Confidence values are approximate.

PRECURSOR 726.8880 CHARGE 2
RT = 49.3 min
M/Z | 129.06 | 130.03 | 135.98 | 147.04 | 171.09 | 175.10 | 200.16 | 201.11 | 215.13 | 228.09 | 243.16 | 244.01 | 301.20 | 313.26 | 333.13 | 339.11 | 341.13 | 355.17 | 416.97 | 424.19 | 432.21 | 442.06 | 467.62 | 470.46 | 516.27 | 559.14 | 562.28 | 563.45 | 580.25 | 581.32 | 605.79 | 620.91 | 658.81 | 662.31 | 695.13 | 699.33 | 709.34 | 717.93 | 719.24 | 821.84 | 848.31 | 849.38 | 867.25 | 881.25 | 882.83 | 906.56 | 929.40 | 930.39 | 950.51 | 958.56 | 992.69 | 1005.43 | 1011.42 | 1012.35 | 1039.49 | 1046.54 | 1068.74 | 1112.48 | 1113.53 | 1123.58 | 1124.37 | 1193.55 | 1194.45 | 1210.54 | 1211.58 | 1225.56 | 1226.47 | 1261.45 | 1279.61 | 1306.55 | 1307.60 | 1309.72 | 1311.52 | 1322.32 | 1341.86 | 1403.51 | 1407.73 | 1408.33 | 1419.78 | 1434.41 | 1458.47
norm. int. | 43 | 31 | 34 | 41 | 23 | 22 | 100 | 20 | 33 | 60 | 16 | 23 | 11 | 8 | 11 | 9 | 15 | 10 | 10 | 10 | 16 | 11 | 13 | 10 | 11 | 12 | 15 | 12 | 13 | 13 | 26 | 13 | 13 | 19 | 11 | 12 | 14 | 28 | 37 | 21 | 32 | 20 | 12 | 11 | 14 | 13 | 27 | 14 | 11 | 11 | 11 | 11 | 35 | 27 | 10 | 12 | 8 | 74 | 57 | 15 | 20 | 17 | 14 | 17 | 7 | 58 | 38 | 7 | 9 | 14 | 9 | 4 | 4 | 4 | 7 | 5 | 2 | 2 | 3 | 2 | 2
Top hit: NIITYESTVVSAR (confidence 99%)
Theoretical neutral mass: 1451.7620 Da | Mass error: -0.4 ppm | Share of listed intensity explained: 46% | Backbone bonds with an ion: 8 of 12 | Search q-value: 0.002
Fragment assignments: [(200.16, "a2"), (1112.48, "y10"), (228.09, "b2"), (1225.56, "y11"), (1113.53, "y10 iso1"), (1226.47, "y11 iso1"), (719.24, "y7"), (1011.42, "y9"), (135.98, "imm Y"), (848.31, "y8"), (717.93, "precursor-H2O++"), (1012.35, "y9 iso1"), (175.10, "y1"), (849.38, "y8 iso1"), (432.21, "y4"), (341.13, "b3"), (442.06, "b4"), (333.13, "y3"), (424.19, "b4-H2O"), (313.26, "a3"), (1261.45, "b12-NH3")]

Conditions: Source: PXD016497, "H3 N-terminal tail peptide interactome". Species of origin: Xenopus laevis. Proteolysis was carried out with trypsin. Acquired on Orbitrap Fusion with HCD. Low-resolution MS/MS; allow 0.5 m/z on fragment masses.